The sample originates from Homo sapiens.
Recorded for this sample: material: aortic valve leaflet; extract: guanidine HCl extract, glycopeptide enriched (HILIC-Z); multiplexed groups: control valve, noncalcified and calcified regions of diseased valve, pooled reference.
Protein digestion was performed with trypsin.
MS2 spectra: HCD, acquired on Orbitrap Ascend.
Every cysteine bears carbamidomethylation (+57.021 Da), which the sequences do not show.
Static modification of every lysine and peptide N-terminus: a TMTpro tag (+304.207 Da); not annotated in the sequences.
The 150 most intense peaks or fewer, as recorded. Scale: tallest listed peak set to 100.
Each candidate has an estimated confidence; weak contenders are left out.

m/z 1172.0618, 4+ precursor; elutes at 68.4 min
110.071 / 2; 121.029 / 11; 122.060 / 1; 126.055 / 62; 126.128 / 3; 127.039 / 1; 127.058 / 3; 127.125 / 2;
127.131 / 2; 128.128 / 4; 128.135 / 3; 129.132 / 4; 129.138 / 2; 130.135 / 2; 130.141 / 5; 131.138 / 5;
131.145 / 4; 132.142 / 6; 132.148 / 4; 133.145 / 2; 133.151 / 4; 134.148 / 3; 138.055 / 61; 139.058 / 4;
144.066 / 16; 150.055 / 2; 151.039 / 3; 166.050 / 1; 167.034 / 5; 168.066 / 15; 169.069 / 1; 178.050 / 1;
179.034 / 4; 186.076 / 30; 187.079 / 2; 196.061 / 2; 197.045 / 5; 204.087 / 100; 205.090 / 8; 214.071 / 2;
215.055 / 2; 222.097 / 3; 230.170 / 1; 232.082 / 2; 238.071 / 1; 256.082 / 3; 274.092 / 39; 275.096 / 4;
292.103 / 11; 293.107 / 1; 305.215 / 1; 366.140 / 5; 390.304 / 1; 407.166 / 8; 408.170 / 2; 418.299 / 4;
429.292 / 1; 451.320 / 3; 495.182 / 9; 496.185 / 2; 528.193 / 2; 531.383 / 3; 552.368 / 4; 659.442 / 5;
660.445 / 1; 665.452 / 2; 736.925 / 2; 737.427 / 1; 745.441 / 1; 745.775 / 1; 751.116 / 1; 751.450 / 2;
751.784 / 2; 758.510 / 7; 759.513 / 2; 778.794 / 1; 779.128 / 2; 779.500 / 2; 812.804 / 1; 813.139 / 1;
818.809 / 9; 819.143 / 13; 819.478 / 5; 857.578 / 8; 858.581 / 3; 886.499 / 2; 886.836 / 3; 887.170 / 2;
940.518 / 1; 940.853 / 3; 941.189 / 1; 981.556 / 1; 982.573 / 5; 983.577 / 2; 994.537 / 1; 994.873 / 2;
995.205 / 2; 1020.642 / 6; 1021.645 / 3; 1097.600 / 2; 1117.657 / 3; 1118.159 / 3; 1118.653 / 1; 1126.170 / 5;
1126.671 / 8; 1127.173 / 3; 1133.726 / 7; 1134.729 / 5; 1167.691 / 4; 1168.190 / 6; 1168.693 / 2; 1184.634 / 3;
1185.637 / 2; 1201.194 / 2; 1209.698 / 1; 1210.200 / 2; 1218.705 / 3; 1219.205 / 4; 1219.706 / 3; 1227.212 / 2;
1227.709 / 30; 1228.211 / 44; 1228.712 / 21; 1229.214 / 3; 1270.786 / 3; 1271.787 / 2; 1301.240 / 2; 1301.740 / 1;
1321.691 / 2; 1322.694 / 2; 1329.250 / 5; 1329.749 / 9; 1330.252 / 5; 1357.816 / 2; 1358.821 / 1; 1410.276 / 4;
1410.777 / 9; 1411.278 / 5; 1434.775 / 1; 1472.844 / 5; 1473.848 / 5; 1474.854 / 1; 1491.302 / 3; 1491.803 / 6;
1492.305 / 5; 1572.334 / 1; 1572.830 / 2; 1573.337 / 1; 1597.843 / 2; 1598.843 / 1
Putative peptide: unassigned